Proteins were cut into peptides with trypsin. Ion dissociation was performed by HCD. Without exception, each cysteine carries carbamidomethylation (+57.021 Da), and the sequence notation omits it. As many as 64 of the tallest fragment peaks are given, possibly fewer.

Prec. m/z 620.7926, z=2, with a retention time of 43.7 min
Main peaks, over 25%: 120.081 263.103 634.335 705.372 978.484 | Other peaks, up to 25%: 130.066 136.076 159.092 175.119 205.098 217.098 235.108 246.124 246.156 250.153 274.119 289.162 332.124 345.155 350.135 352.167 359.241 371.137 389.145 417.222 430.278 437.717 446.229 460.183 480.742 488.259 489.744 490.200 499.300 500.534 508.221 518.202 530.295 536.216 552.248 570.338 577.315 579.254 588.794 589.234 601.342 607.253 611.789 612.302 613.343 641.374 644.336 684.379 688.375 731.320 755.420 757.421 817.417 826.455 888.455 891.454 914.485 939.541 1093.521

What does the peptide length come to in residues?
Residue count: 11.

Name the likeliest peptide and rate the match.
FDSWAGM[Oxidation]ALAR 0.99

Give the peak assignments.
F immonium 120.081, W immonium 159.092, y(1) 175.119, a(2) 235.108, int SW-CO 246.124, y(2) 246.156, b(2) 263.103, int SW 274.119, y(5) 2+ 289.162, b(3)-H2O 332.124, int SWA 345.155, b(3) 350.135, y(3) 359.241, int DSW-H2O 371.137, int DSW 389.145, y(4) 430.278, y(8)-NH3 2+ 437.717, y(8) 2+ 446.229, int DSWA 460.183, y(9)-H2O 2+ 480.742, y(9) 2+ 489.744, a(4) 508.221, b(4)-H2O 518.202, b(4) 536.216, y(6)-CH4SO 570.338, y(5) 577.315, a(5) 579.254, precursor-CH4SO 2+ 588.794, b(5) 607.253, precursor-H2O 2+ 611.789, y(6) 634.335, y(7)-CH4SO 641.374, y(7) 705.372, y(8) 891.454, y(9)-CH4SO 914.485, y(9) 978.484, y(10) 1093.521

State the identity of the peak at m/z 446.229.
At m/z 446.229: y(8) 2+, corresponding to the last 8 residues (WAGMALAR), charge 2+.

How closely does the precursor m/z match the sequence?
Theory gives m/z 620.7926; the error is then 0.0 ppm.